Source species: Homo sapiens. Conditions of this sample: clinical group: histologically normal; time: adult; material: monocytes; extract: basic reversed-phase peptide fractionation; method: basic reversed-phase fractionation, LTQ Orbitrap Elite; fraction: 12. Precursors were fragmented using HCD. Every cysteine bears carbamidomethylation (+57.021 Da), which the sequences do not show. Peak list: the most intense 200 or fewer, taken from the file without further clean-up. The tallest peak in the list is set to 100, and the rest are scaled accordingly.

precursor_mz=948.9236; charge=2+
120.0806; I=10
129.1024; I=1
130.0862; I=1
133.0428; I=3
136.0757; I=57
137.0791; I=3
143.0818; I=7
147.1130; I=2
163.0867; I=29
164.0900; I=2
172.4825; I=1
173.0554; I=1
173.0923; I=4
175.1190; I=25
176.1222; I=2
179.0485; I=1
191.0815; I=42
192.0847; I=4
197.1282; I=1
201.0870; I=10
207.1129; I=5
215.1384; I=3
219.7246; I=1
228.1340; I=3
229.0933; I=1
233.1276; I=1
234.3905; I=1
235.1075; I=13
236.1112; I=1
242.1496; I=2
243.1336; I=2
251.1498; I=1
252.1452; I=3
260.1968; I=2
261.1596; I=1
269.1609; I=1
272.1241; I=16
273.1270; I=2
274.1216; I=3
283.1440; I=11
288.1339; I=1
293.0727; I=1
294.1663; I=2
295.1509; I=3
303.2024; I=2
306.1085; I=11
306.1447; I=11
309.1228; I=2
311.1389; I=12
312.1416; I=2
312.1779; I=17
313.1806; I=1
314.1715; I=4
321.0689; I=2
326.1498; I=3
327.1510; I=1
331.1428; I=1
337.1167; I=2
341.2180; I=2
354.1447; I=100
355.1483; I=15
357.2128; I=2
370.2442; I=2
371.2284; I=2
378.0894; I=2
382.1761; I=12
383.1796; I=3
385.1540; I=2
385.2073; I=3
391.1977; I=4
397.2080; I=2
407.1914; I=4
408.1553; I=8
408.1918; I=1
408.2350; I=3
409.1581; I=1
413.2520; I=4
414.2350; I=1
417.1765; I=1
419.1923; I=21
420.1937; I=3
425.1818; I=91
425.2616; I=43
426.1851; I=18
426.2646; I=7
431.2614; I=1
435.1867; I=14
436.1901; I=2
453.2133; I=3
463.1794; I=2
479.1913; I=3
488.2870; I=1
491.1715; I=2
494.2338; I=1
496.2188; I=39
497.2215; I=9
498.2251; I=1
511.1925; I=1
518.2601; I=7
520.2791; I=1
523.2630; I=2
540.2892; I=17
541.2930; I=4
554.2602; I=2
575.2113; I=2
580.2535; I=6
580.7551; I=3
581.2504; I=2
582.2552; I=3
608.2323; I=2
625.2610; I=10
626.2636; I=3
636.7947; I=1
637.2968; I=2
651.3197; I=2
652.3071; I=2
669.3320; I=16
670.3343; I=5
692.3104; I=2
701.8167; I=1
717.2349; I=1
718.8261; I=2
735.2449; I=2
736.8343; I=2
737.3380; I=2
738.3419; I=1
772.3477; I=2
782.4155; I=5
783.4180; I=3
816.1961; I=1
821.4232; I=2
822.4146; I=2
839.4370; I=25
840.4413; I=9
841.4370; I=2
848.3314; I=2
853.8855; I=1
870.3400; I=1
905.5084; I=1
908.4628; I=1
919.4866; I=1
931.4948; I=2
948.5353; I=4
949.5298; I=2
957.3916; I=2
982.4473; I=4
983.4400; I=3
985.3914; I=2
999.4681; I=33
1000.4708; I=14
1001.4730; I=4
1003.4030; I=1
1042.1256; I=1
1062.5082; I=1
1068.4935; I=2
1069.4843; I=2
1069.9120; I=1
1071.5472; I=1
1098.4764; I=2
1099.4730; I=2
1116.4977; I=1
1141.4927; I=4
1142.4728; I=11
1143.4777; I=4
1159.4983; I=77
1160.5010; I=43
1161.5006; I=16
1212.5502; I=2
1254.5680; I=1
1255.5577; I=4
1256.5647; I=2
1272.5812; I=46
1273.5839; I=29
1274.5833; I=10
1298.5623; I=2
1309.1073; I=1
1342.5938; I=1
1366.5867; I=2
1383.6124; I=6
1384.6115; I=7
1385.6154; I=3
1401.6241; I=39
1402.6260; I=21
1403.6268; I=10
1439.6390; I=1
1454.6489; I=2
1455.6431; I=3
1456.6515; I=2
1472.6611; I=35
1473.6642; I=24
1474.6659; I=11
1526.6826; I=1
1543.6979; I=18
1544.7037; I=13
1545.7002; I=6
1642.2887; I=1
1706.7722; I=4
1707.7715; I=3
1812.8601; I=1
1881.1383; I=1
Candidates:
- [+43.0058]-FYAAEICCGLEDLHR	confident
Bond coverage: 14 of 14
From protein: G protein-coupled receptor kinase 6 (GRK6, P43250)
Protein positions: 290-304
Organism: Homo sapiens
Residues whose order the peaks leave open: none
Labelled peaks: 120.0806 immonium F, 133.0428 immonium C(cam), 136.0757 immonium Y, 137.0791 immonium Y iso1, 143.0818 AA internal, 163.0867 a1, 164.0900 a1 iso1, 173.0923 AE-28 internal, 175.1190 y1, 176.1222 y1 iso1, 191.0815 b1, 192.0847 b1 iso1, 201.0870 AE internal, 207.1129 YA-28 internal, 215.1384 EI-28 internal, 235.1075 YA internal, 236.1112 YA internal iso1, 243.1336 EI internal, 251.1498 LH internal, 272.1241 AAE internal, 273.1270 AAE internal iso1, 274.1216 IC internal, 293.0727 CC-28 internal, 294.1663 y2-18, 295.1509 y2-17, 306.1447 YAA internal, 312.1779 y2, 313.1806 y2 iso1, 314.1715 AEI internal, 321.0689 CC internal, 326.1498 a2, 327.1510 a2 iso1, 331.1428 CGL internal, 354.1447 b2, 355.1483 b2 iso1, 378.0894 CCG internal, 385.2073 AAEI internal, 408.2350 y3-17, 425.1818 b3, 425.2616 y3, 426.1851 b3 iso1, 426.2646 y3 iso1, 435.1867 YAAE internal, 436.1901 YAAE internal iso1, 491.1715 ICCG internal, 496.2188 b4, 497.2215 b4 iso1, 498.2251 b4 iso2, 523.2630 y4-17, 540.2892 y4, 541.2930 y4 iso1, 580.2535 y9^2, 580.7551 y9^2 iso1, 625.2610 b5, 626.2636 b5 iso1, 636.7947 y10^2, 637.2968 y10^2 iso1, 651.3197 y5-18, 652.3071 y5-17, 669.3320 y5, 670.3343 y5 iso1, 692.3104 y11-18^2, 736.8343 y12^2, 737.3380 y12^2 iso1, 772.3477 y13^2, 782.4155 y6, 783.4180 y6 iso1, 821.4232 y7-18, 822.4146 y7-17, 839.4370 y7, 840.4413 y7 iso1, 841.4370 y7 iso2, 853.8855 y14^2, 982.4473 y8-17, 999.4681 y8, 1000.4708 y8 iso1, 1001.4730 y8 iso2, 1141.4927 y9-18, 1142.4728 y9-17, 1143.4777 y9-17 iso1, 1159.4983 y9, 1160.5010 y9 iso1, 1161.5006 y9 iso2, 1254.5680 y10-18, 1255.5577 y10-17, 1256.5647 y10-17 iso1, 1272.5812 y10, 1273.5839 y10 iso1, 1274.5833 y10 iso2, 1383.6124 y11-18, 1384.6115 y11-18 iso1, 1385.6154 y11-18 iso2, 1401.6241 y11, 1402.6260 y11 iso1, 1403.6268 y11 iso2, 1454.6489 y12-18, 1455.6431 y12-17, 1456.6515 y12-17 iso1, 1472.6611 y12, 1473.6642 y12 iso1, 1474.6659 y12 iso2, 1526.6826 y13-17, 1543.6979 y13, 1544.7037 y13 iso1, 1545.7002 y13 iso2, 1706.7722 y14, 1707.7715 y14 iso1